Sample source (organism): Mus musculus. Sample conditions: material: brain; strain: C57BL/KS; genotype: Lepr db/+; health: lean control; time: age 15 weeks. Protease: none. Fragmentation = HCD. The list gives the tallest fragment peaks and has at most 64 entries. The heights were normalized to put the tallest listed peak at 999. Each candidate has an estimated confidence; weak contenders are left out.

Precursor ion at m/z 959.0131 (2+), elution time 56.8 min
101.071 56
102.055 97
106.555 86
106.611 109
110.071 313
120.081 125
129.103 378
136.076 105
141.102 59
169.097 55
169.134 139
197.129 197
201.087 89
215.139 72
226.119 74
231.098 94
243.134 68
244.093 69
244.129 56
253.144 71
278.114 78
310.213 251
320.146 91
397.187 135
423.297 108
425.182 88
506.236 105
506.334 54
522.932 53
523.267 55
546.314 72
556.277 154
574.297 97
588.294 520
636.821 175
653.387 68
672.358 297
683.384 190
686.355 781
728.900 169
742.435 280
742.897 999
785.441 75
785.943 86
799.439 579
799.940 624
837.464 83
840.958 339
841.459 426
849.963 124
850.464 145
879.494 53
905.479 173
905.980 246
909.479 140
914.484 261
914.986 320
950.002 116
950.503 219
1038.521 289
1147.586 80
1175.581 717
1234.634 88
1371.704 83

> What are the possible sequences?
#1 NELRVAPEEHPVLLTEA (prob. 99%)

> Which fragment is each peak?
320.146 y3 | 546.314 y5 | 742.435 y7 | 879.494 y8 | 1234.634 y11 | 837.464 y15²⁺ | 244.093 b2 | 683.384 b6 | 909.479 b8 | 1038.521 b9 | 1175.581 b10 | 588.294 b10²⁺ | 636.821 b11²⁺ | 1371.704 b12 | 686.355 b12²⁺ | 742.897 b13²⁺ | 799.439 b14²⁺ | 849.963 b15²⁺ | 914.484 b16²⁺ | 201.087 y2-H2O | 840.958 b15-H2O²⁺ | 905.479 b16-H2O²⁺ | 1147.586 a10 | 950.002 precursor-H2O²⁺ | 950.503 precursor-NH3²⁺ | 141.102 AP-CO internal | 169.097 AP internal | 169.134 PV-CO internal | 197.129 PV internal | 215.139 LT internal | 231.098 TE internal | 243.134 EL internal | 310.213 PVL internal | 423.297 PVLL internal | 653.387 PVLLTE internal | 102.055 imm. E | 110.071 imm. H | 799.940 b14²⁺ M+1 | 841.459 b15-H2O²⁺ M+1 | 850.464 b15²⁺ M+1 | 905.980 b16-H2O²⁺ M+1 | 914.986 b16²⁺ M+1

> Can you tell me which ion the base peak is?
m/z 742.897 is identified as b13²⁺, representing the first 13 residues (NELRVAPEEHPVL), charge 2+.

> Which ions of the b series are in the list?
b2, b6, b8, b9, b10, b11, b12, b13, b14, b15 and b16.